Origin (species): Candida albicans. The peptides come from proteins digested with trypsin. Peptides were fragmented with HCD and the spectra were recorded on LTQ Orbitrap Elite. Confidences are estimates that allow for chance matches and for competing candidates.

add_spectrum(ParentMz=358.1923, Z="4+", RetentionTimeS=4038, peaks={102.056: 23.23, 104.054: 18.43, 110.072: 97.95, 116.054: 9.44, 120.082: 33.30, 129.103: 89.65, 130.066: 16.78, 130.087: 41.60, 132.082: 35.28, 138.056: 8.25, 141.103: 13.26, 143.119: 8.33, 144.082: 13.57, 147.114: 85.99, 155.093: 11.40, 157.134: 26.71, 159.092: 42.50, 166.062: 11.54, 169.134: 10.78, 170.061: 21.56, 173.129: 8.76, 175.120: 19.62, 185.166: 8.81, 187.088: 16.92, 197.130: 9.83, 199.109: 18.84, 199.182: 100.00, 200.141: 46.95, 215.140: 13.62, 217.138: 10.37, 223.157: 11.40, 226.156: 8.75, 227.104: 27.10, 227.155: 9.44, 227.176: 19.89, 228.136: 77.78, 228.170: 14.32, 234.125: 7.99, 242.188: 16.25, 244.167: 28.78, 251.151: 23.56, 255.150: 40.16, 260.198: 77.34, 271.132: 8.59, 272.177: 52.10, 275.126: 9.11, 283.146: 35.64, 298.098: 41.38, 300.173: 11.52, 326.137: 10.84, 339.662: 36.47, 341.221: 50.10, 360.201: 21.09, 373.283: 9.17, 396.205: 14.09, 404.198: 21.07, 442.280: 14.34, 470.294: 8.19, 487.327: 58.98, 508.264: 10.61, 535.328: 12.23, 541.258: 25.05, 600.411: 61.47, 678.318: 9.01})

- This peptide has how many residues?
  Its length is 11 residues.

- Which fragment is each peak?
  147.11  y(1)
244.17  y(2)
404.20  y(3)
541.26  y(4)
271.13  y(4) 2+
678.32  y(5)
339.66  y(5) 2+
396.21  y(6) 2+
300.17  b(2)
129.10  y(1)-H2O
130.09  y(1)-NH3
226.16  y(2)-H2O
272.18  a(2)
102.06  Imm-E
110.07  Imm-H
159.09  Imm-W

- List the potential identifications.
  WIPEILHHC[Carbamidomethyl]PK
Est. probability: 99%
Could also be: -

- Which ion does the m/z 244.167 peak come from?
  That's y(2) at m/z 244.167, in other words the last 2 residues (PK), charge 1+.

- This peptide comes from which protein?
  Rho family GTPase (RAC1, A0A1D8PDV5), residues 97 to 107.

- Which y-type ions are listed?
  y1, y2, y3, y4, y5 and y6.